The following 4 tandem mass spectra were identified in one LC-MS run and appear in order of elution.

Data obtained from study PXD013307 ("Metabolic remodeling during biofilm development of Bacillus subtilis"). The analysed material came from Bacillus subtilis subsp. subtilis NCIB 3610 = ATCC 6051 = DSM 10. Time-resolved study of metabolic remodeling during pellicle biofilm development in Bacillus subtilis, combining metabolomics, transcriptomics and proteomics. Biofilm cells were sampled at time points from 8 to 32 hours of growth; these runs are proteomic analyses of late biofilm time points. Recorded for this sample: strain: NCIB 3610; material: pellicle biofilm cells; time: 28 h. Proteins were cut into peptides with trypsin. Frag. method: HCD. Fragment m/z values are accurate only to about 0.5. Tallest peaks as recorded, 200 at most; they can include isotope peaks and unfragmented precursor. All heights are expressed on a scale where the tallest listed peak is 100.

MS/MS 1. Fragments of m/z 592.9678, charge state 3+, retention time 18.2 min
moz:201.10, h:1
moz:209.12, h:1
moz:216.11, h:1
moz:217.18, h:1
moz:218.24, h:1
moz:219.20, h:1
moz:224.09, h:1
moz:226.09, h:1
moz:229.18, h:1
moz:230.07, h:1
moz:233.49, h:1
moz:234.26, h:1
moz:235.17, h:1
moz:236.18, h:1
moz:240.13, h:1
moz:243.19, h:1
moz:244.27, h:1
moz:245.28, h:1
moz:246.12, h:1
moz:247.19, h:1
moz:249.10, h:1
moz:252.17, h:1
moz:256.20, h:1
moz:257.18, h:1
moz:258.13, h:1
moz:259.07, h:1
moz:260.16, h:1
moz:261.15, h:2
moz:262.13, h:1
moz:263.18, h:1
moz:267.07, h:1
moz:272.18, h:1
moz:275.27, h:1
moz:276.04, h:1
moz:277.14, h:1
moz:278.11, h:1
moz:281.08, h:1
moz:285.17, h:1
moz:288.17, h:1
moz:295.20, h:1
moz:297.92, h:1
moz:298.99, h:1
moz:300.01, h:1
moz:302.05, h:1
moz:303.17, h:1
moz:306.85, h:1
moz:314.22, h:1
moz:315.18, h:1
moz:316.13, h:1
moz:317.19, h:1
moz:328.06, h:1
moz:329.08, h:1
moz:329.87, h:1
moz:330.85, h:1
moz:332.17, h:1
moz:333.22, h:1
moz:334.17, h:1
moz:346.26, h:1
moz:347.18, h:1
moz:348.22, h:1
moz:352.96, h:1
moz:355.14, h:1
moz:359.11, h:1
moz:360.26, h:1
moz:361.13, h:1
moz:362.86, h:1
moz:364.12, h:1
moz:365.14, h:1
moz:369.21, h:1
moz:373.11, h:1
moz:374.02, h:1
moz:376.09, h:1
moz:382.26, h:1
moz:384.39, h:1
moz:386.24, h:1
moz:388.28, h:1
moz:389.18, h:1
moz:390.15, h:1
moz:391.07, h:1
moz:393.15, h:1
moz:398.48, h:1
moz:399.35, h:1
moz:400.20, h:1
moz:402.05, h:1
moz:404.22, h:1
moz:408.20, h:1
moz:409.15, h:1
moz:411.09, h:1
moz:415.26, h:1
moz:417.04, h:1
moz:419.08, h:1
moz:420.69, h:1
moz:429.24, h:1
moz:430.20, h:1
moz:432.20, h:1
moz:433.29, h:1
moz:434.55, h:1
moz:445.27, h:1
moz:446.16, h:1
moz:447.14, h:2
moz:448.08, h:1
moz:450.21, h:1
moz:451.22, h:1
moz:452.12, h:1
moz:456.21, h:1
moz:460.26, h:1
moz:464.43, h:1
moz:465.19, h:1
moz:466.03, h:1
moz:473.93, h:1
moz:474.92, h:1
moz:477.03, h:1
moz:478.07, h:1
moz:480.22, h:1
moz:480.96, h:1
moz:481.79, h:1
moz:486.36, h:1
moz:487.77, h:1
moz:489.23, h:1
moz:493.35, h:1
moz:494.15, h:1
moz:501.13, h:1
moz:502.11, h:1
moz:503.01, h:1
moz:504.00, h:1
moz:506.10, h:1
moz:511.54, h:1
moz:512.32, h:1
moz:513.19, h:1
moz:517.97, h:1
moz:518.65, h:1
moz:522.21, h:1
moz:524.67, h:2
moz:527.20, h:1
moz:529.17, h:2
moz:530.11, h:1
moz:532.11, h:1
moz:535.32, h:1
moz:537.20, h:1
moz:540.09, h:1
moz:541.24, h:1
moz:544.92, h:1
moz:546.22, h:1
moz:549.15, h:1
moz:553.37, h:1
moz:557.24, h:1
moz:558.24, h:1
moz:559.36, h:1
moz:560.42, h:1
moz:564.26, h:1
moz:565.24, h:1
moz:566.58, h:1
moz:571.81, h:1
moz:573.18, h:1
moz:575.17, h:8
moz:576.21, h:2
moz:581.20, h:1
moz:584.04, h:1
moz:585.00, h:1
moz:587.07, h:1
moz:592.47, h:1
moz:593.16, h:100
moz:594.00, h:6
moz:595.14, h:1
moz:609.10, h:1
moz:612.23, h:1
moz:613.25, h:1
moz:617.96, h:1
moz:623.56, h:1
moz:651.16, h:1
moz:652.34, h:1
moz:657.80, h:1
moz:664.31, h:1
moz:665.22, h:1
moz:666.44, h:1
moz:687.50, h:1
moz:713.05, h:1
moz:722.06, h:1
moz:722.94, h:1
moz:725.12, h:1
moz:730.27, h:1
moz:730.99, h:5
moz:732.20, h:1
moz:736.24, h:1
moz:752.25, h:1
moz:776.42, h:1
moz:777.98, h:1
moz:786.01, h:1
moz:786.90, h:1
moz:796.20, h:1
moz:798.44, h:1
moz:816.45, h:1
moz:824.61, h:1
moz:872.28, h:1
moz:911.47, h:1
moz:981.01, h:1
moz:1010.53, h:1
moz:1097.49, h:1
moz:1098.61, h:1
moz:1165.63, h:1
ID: TSQPEHSVDAIHEAKK [0.99]
Assigned peaks:
275.27  y2
346.26  y3
487.77  y13+++
612.23  y5
613.25  y5 M+1
617.96  y11++
730.99  y13++
911.47  y8
1010.53  y9
1097.49  y10
1098.61  y10 M+1
1165.63  b11

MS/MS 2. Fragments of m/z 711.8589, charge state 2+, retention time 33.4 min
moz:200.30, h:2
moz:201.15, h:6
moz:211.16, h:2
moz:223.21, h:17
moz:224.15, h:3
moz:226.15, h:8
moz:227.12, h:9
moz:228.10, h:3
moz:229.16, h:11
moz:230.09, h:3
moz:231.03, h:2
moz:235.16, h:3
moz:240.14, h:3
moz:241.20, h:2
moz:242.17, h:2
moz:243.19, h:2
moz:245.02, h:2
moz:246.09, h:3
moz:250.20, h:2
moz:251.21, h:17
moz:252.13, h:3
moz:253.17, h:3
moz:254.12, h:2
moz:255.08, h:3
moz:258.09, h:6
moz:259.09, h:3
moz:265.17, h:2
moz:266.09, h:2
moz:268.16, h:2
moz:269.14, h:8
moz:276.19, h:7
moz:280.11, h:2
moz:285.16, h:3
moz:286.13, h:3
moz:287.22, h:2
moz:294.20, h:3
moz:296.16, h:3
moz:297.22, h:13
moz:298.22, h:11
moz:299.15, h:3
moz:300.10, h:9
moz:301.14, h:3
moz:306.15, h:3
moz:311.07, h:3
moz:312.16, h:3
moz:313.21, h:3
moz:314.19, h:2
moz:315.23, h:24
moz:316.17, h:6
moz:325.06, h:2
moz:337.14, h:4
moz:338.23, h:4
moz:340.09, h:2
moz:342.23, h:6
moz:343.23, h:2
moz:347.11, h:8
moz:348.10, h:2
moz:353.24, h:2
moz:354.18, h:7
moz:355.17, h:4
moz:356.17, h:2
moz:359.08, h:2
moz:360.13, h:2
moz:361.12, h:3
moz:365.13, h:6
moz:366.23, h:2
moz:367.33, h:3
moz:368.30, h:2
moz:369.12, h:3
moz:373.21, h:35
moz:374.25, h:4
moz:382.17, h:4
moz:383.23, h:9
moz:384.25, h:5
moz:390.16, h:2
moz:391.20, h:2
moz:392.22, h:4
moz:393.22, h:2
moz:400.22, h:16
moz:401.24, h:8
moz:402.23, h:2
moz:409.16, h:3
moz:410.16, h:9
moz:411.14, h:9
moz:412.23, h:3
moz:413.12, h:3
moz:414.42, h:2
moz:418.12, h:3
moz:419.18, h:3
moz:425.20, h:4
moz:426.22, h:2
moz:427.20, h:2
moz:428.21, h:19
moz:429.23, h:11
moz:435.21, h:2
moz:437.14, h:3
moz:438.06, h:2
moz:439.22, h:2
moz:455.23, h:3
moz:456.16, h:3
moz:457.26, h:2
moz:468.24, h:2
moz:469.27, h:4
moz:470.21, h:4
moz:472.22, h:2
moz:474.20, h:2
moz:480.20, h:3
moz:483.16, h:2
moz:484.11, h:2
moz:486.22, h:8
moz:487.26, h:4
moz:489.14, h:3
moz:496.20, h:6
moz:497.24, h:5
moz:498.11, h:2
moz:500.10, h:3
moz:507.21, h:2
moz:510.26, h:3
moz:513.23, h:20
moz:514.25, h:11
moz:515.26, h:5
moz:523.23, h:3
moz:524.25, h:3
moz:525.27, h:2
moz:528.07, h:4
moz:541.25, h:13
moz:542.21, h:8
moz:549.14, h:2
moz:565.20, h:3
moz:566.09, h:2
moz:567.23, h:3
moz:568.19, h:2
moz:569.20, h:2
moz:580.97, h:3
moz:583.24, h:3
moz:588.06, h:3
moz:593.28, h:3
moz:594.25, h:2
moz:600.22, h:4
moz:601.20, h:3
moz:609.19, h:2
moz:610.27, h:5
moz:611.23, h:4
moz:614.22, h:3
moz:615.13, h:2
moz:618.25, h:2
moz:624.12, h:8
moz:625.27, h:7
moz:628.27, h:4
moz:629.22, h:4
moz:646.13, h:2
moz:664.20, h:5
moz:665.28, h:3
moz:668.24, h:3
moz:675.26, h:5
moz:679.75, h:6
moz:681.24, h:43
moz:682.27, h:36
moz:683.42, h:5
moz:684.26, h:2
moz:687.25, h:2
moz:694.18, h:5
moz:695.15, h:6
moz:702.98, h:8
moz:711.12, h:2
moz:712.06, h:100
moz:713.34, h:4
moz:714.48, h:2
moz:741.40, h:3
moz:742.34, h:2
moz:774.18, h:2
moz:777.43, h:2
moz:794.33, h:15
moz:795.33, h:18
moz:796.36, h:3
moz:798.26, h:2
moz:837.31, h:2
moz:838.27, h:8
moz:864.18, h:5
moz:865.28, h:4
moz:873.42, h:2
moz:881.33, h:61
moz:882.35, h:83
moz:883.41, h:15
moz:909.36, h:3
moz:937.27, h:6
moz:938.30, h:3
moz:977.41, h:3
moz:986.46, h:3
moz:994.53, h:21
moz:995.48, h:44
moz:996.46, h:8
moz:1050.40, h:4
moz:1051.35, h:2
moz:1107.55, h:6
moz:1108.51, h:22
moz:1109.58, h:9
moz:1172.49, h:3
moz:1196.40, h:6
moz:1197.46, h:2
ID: HLNYM[Oxidation]YVLPEK [0.90]
Assigned peaks:
223.21  a2
251.21  b2
276.19  y2
347.11  b3-H2O
365.13  b3
366.23  b3 M+1
373.21  y3
374.25  y3 M+1
486.22  y4
510.26  b4-H2O
675.26  b5
702.98  prec-H2O++
838.27  b6

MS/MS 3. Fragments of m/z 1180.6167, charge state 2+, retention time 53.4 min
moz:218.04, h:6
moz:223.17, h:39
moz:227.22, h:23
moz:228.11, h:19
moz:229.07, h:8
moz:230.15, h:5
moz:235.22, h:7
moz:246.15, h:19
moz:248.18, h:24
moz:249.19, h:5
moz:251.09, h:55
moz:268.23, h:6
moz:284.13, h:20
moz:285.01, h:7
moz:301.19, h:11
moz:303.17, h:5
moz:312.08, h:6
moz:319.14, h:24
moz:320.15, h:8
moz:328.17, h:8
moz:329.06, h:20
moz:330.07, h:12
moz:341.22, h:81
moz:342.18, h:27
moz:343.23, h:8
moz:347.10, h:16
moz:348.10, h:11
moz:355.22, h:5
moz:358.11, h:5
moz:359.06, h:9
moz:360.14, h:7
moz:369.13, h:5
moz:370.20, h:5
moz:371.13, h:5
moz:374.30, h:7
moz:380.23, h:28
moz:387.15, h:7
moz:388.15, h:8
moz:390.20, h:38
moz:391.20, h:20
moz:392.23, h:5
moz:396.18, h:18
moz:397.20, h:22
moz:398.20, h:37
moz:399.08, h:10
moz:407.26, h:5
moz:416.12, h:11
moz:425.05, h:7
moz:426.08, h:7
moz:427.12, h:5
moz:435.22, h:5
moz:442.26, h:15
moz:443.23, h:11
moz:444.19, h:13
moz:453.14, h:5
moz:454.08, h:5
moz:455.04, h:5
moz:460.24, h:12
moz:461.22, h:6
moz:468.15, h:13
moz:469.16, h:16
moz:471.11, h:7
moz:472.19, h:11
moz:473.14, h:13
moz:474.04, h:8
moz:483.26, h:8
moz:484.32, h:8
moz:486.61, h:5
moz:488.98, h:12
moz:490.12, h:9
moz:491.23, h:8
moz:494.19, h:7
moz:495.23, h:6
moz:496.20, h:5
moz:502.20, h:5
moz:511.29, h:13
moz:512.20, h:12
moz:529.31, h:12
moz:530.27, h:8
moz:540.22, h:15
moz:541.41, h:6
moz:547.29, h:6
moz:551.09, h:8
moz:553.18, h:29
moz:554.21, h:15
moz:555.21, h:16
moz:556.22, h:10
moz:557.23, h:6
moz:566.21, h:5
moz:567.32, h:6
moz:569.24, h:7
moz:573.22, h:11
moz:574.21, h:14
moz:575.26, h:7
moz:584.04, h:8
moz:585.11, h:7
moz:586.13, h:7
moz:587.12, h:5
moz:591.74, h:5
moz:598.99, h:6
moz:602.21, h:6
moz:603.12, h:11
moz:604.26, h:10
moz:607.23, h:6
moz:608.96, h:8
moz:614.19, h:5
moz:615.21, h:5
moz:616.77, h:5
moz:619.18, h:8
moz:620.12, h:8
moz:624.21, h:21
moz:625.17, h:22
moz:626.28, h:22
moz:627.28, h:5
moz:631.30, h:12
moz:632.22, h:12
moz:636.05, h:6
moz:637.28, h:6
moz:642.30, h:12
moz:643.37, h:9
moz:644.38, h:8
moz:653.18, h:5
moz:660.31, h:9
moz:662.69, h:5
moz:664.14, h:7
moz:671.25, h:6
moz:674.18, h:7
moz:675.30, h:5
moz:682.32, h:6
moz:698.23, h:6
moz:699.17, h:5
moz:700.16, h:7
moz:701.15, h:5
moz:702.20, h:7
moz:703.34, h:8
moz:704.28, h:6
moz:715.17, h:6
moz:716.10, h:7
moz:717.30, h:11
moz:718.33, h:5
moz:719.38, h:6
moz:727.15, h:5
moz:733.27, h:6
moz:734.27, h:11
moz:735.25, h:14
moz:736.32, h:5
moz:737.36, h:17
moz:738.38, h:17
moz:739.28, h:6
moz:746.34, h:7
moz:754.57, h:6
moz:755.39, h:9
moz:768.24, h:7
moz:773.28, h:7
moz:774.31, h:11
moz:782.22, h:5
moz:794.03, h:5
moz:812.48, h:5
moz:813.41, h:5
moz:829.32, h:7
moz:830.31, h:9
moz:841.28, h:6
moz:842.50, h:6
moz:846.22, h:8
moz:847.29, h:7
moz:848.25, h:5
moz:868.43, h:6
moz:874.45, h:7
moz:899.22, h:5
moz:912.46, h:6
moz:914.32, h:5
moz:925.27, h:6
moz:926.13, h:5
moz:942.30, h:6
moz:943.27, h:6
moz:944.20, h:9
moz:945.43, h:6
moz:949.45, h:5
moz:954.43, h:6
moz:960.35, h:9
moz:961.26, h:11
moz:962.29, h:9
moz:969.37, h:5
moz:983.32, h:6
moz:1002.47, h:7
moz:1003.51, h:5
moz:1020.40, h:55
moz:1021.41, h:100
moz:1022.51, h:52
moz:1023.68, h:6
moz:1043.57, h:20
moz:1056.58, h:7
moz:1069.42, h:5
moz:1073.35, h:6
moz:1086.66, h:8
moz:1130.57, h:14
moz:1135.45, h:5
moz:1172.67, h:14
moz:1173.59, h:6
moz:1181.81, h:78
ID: IINMTSGQDLGPLPGELAYAATK [0.99]
Assigned peaks:
227.22  b2
248.18  y2
301.19  y3-H2O
319.14  y3
341.22  b3
390.20  y4
444.19  a4
472.19  b4
553.18  y5
555.21  b5-H2O
573.22  b5
624.21  y6
642.30  b6-H2O
660.31  b6
717.30  b7
718.33  b7 M+1
737.36  y7
960.35  b9
1020.40  y10
1130.57  b11

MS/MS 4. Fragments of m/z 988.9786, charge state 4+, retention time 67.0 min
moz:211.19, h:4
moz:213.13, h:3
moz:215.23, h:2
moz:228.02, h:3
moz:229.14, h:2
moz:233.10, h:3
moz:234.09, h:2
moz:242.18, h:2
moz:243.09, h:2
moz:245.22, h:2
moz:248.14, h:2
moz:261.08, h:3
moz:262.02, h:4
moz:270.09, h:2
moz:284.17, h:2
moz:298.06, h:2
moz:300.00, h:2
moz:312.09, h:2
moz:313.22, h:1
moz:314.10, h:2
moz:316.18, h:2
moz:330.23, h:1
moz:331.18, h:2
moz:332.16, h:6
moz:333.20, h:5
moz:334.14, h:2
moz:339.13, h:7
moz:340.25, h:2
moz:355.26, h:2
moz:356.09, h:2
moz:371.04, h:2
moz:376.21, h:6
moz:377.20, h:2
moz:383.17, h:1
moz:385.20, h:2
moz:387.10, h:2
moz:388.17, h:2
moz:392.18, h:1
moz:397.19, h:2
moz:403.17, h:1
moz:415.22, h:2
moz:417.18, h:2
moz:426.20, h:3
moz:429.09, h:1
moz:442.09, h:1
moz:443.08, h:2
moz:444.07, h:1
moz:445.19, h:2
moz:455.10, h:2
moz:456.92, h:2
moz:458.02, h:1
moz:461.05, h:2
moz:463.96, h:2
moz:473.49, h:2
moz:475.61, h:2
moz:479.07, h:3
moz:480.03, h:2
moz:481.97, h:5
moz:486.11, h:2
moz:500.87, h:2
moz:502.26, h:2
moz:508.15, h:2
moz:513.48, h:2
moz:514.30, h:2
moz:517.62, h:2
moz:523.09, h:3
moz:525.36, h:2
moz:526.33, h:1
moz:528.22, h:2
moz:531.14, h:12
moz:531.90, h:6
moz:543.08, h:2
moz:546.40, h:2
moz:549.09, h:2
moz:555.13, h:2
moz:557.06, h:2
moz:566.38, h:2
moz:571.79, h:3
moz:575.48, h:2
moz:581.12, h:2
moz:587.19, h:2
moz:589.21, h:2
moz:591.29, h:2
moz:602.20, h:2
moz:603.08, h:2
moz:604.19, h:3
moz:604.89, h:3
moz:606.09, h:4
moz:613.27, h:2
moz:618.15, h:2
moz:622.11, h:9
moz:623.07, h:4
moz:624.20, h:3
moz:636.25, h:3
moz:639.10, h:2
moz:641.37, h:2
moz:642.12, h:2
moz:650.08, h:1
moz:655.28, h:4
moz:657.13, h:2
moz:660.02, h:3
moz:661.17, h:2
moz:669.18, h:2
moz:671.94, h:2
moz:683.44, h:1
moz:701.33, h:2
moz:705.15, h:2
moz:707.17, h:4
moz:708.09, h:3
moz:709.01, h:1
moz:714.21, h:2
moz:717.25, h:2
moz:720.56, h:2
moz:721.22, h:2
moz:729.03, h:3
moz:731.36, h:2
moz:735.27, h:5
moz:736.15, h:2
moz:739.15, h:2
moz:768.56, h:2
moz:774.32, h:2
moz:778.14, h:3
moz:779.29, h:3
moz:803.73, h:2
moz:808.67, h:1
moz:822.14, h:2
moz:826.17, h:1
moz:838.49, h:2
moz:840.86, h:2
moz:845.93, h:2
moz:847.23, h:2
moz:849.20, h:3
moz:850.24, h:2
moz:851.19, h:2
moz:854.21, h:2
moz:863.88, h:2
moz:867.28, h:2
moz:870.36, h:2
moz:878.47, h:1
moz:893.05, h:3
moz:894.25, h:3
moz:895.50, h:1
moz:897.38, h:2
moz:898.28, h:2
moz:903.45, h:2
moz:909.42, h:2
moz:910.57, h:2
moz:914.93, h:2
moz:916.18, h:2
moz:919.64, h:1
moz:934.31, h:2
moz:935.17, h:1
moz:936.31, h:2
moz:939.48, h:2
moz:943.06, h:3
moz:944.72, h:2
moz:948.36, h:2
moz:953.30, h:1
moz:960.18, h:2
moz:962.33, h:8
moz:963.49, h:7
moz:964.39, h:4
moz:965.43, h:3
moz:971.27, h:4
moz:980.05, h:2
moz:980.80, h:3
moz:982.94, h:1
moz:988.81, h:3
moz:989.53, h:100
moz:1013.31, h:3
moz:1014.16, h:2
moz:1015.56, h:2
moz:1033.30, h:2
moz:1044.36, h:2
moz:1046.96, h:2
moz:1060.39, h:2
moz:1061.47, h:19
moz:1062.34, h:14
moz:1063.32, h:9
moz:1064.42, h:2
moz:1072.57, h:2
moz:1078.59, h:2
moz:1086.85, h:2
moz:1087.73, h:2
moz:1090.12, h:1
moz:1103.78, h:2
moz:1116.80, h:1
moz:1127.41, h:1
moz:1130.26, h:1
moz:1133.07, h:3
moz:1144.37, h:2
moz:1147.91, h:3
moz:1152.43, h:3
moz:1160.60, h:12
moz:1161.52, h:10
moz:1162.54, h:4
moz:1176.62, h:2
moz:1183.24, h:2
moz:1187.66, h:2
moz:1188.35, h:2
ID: TTGQHPGGIIVVPDYMDIYDFSPIQFPADATGSEWK [0.90]
Assigned peaks:
388.17  b4
549.09  y4
589.21  y5-NH3
606.09  y5
622.11  b6
623.07  b6 M+1
707.17  y6
778.14  y7
962.33  b10
1061.47  y10 or b11
1160.60  b12 or b21++